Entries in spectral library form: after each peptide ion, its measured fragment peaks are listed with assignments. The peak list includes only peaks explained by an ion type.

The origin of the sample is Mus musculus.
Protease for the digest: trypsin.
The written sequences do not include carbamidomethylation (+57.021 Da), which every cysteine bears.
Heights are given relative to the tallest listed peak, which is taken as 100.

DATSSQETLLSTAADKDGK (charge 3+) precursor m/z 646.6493
BEGIN PEAKS
mass=357.136, height=3.7 b4-H2O;
mass=359.156, height=5.4 int(QET);
mass=430.191, height=3.7 int(ADKD);
mass=444.172, height=4.7 b5-H2O;
mass=446.185, height=4.1 int(SQET);
mass=447.255, height=10.0 y4;
mass=562.284, height=11.0 y5;
mass=633.317, height=19.8 y6;
mass=704.356, height=32.1 y7;
mass=729.870, height=7.7 y14-H2O(2+);
mass=738.877, height=5.8 y14(2+);
mass=773.397, height=5.8 y15-H2O(2+);
mass=782.395, height=24.7 y15(2+);
mass=802.318, height=15.6 b8-H2O;
mass=805.402, height=37.5 y8;
mass=820.329, height=6.0 b8;
mass=874.422, height=8.6 y9-H2O;
mass=892.431, height=100.0 y9;
mass=915.398, height=10.5 b9-H2O;
mass=987.507, height=8.3 y10-H2O;
mass=1005.514, height=68.0 y10;
mass=1118.603, height=21.4 y11;
mass=1201.636, height=6.0 y12-H2O;
mass=1219.645, height=23.3 y12;
mass=1348.689, height=27.8 y13;
mass=1458.728, height=20.2 y14-H2O;
mass=1476.747, height=11.3 y14;
mass=1563.784, height=33.7 y15;
mass=1632.799, height=14.7 y16-H2O;
mass=1650.815, height=47.3 y16;
mass=1733.851, height=13.1 y17-H2O;
mass=1751.867, height=36.2 y17
END PEAKS
How sure: firm, 99%

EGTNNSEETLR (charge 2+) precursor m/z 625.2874
BEGIN PEAKS
mass=384.150, height=41.7 b4-H2O;
mass=389.252, height=10.0 y3;
mass=499.175, height=26.7 b5-NH3;
mass=516.210, height=13.0 b5;
mass=518.293, height=43.4 y4;
mass=552.250, height=10.1 y10-NH3(2+);
mass=603.238, height=6.5 b6;
mass=647.335, height=61.9 y5;
mass=716.367, height=17.7 y6-H2O;
mass=717.348, height=8.2 y6-NH3;
mass=734.362, height=52.4 y6;
mass=848.409, height=100.0 y7;
mass=962.456, height=44.4 y8
END PEAKS
How sure: firm, 99%